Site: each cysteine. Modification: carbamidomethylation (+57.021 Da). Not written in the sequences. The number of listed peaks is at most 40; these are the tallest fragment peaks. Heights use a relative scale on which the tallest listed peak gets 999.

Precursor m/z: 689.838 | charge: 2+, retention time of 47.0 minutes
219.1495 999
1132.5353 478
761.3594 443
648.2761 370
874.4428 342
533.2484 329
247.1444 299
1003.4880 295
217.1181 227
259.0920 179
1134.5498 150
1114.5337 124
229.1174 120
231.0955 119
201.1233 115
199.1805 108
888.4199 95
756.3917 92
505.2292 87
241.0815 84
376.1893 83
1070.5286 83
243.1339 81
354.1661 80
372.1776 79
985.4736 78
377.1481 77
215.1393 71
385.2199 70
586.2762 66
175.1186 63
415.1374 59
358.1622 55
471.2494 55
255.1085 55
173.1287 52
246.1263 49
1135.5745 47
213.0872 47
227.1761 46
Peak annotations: 217.1181 -> y2, 377.1481 -> y3, 533.2484 -> y4, 648.2761 -> y5, 761.3594 -> y6, 874.4428 -> y7, 1003.4880 -> y8, 1132.5353 -> y9, 247.1444 -> b2, 376.1893 -> b3, 505.2292 -> b4, 372.1776 -> y6-H2O^2, 985.4736 -> y8-H2O, 219.1495 -> a2, 199.1805 -> int. LI-CO, 201.1233 -> int. VE-CO, 215.1393 -> int. EL-CO, 227.1761 -> int. LI, 229.1174 -> int. VE, 231.0955 -> int. EE-CO, 241.0815 -> int. EE-H2O, 243.1339 -> int. EL, 259.0920 -> int. EE, 358.1622 -> int. VEE, 385.2199 -> int. IDR
Peptide call: FVEELIDRCPT (0.99)
Elemental formula: C60H95N15O20S | Intensity explained: 82% | Backbone bonds with an ion: 8 of 10 | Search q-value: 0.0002 | Source protein: Citrate synthase (MMYC01_206913, A0A175VXP6) | Residues: 158-168 | Cleavage: one end was not made by the enzyme | Order taken from the database: F1-V2, P10-T11

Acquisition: The sample is from Madurella mycetomatis. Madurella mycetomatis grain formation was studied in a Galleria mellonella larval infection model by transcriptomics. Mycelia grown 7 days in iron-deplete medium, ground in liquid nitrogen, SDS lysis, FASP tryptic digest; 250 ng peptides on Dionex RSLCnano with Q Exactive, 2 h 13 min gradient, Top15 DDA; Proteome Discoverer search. Sample details: strain: MM55; material: mycelia; treatment: iron limitation; time: 7 days; medium: iron-deplete yeast nitrogen base with glucose and glutamine, pH 6.5; extract: SDS lysate, FASP tryptic digest. Digest: trypsin. Mass spectrometer: Q Exactive. Fragmentation method: HCD.